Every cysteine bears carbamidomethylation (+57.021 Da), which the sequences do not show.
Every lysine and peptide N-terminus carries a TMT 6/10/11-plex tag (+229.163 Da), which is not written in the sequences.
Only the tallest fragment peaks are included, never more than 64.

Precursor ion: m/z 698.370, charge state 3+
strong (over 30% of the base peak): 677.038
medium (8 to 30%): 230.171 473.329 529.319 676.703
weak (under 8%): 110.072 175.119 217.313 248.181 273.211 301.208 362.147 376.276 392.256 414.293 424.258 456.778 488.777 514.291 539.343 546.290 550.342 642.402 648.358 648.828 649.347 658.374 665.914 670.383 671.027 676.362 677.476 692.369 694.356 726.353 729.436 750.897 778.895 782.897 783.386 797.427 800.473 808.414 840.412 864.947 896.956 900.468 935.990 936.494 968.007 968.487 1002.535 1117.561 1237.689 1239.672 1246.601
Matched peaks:
376.276	y1 +K
473.329	y2 +P
424.258	y5^2+ +M(+15.99)AR
488.777	y6^2+ +E
546.290	y7^2+ +D
726.353	y11^2+
782.897	y12^2+ +I
840.412	y13^2+ +D
896.956	y14^2+ +L
301.208	b1 +A
414.293	b2 +L
529.319	b3 +D
642.402	b4 +I
729.436	b5 +S
800.473	b6 +A
1002.535	b8 +SD
1117.561	b9 +D
1246.601	b10 +E
392.256	y5-CH4SO^2+
456.778	y6-CH4SO^2+
514.291	y7-CH4SO^2+
694.356	y11-CH4SO^2+
750.897	y12-CH4SO^2+
808.414	y13-CH4SO^2+
273.211	a1
677.038	parent-CH4SO^3+
692.369	parent-H2O^3+
230.171	tag ion
Top hit: ALDISASDDEM(+15.99)ARPK - very strong, 99%
Modified residues: oxidation on M11
Formula: C82[13C]8H151N21[15N]2O31S
Theoretical neutral mass: 2092.0876 Da
Protein match: Acylamino-acid-releasing enzyme (Apeh, P13676)
Protein's organism: Rattus norvegicus
Precursor neutral mass: 2092.088 Da
Order not shown by the fragments: S7-D8, M11-R13

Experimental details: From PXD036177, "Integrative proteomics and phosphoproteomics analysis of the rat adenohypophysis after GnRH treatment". The sample was taken from Rattus norvegicus. Recorded for this sample: material: adenohypophysis; multiplexed conditions: negative control and GnRH (gonadorelin) treated. Proteins were cut into peptides with trypsin. Setup: Q Exactive HF, HCD.